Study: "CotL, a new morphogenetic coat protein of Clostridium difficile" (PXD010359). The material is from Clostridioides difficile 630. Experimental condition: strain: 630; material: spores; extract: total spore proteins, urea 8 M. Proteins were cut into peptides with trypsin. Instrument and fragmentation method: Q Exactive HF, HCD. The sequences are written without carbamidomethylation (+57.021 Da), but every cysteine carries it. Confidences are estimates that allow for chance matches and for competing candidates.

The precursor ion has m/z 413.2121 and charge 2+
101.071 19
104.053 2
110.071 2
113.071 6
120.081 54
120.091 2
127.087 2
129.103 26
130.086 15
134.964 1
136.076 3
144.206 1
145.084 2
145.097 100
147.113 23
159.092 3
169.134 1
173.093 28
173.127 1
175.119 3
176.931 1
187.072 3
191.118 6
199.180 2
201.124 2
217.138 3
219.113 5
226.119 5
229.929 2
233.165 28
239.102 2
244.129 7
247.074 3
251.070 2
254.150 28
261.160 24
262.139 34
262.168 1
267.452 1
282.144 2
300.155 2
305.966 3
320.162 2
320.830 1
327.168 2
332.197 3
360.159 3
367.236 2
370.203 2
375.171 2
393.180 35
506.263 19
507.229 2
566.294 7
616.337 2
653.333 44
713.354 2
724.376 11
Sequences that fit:
- TAFLMDK [99%]
Modified residues: none; Molecular formula: C37H60N8O11S; Monoisotopic mass: 824.4102 Da; Mass error: -0.7 ppm; Source protein: Ferrous iron transport protein B (feoB2, Q180B7); Observed mass: 824.410 Da
Ions assigned:
  145.097 a2
  120.081 imm(F)
  653.333 y5
  393.180 y3
  262.139 y2
  173.093 b2
  233.165 int(FL-CO)
  129.103 y1-H2O
  261.160 int(FL)
  147.113 y1
  506.263 y4
  130.086 y1-NH3
  724.376 y6
  244.129 y2-H2O
  191.118 int(AF-CO)
  219.113 int(AF)
  360.159 int(LMD)
  247.074 int(MD)
  332.197 int(AFL)
  320.162 b3
  375.171 y3-H2O
  507.229 int(FLMD)
  104.053 imm(M)
  327.168 y5++